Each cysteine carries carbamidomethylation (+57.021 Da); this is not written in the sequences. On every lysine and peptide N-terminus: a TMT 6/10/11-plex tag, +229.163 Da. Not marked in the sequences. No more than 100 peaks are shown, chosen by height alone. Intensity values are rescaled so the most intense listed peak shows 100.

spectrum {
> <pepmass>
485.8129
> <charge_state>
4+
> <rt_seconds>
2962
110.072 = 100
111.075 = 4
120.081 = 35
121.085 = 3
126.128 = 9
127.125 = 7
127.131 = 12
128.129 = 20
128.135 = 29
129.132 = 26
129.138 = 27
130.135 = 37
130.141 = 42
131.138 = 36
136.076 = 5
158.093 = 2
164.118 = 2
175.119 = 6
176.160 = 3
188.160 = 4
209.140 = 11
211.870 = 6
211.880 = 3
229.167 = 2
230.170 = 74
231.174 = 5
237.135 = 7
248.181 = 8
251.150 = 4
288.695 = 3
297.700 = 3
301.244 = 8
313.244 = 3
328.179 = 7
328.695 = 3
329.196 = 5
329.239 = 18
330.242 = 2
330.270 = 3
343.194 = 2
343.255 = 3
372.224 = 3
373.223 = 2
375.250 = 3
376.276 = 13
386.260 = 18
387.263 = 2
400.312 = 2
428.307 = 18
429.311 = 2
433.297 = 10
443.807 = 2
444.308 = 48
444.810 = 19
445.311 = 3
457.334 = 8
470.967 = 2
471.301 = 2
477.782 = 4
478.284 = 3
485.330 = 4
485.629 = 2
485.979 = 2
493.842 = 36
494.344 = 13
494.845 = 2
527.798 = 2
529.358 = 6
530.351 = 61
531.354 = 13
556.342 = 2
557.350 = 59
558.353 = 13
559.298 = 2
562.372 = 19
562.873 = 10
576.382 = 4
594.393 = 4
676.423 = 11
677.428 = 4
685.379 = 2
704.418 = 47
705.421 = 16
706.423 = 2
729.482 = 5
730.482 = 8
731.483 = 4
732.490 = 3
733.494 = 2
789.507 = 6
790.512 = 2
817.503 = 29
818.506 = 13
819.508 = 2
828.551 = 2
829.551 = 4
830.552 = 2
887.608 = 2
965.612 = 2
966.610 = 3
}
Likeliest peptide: VVEFLHVKPGK
Certainty: confident, 99%
Share of listed intensity explained: 87%
Protein: Elongation factor P (efp, Q54760)
Taxon: Synechococcus elongatus
Precursor neutral mass: 1939.222 Da
Order not fixed by the main ion series: none
Assignments: 110.072: imm H, 111.075: imm H isotope, 120.081: imm F, 121.085: imm F isotope, 126.128: tag reporter, 127.125: tag reporter, 127.131: tag reporter, 128.129: tag reporter, 128.135: tag reporter, 129.132: tag reporter, 129.138: tag reporter, 130.135: tag reporter, 130.141: tag reporter, 131.138: tag reporter, 209.140: internal HV-28, 230.170: cleaved tag, 231.174: cleaved tag isotope, 237.135: internal HV, 251.150: internal LH, 301.244: a1, 329.239: b1, 330.242: b1 isotope, 375.250: y6^3, 376.276: y1, 400.312: a2, 428.307: b2, 429.311: b2 isotope, 433.297: y2, 444.308: y4^2, 444.810: y4^2 isotope, 445.311: y4^2 2nd isotope, 457.334: internal VK, 470.967: b8^3, 471.301: b8^3 isotope, 477.782: b6^2, 478.284: b6^2 isotope, 493.842: y5^2, 494.344: y5^2 isotope, 494.845: y5^2 2nd isotope, 529.358: a3, 530.351: y3, 531.354: y3 isotope, 557.350: b3, 558.353: b3 isotope, 562.372: y6^2, 562.873: y6^2 isotope, 594.393: internal HVK, 676.423: a4, 677.428: a4 isotope, 704.418: b4, 705.421: b4 isotope, 706.423: b4 2nd isotope, 789.507: a5, 790.512: a5 isotope, 817.503: b5, 818.506: b5 isotope, 819.508: b5 2nd isotope, 887.608: y4

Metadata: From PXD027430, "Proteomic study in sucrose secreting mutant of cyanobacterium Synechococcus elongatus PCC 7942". In terms of species, the sample is from Synechococcus elongatus PCC 7942 = FACHB-805. Conditions of this sample: strain: PCC 7942. The digesting enzyme was trypsin. MS instrument: Q Exactive HF.